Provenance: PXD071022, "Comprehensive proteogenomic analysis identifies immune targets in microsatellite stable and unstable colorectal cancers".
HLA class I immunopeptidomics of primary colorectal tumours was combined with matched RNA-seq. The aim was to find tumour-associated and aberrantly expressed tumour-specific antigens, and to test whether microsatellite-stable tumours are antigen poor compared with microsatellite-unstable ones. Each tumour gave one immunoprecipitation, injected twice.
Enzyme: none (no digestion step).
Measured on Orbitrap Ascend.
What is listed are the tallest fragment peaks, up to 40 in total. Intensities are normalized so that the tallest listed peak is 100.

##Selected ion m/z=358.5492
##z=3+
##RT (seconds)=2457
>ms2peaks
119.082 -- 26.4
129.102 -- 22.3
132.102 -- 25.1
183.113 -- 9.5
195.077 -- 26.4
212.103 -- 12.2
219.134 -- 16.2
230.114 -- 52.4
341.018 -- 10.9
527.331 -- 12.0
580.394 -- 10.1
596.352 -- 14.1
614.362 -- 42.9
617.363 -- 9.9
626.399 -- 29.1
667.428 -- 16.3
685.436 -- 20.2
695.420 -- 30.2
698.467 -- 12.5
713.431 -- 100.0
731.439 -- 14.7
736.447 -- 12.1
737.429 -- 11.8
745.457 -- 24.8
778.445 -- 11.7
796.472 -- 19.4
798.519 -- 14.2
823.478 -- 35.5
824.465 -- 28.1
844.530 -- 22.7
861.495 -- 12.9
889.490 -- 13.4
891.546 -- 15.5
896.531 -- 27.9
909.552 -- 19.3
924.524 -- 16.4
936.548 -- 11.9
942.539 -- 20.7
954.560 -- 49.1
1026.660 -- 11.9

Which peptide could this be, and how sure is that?
TQVKRLESL
Conf.: almost certain
Alternative assignments: none

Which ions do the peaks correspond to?
y1	132.102
b2-H2O	212.103
y2	219.134
b2	230.114
int(KRLE)	527.331
b5-NH3	596.352
y5	617.363
y6	745.457
y7	844.530
b8-H2O	924.524
b8	942.539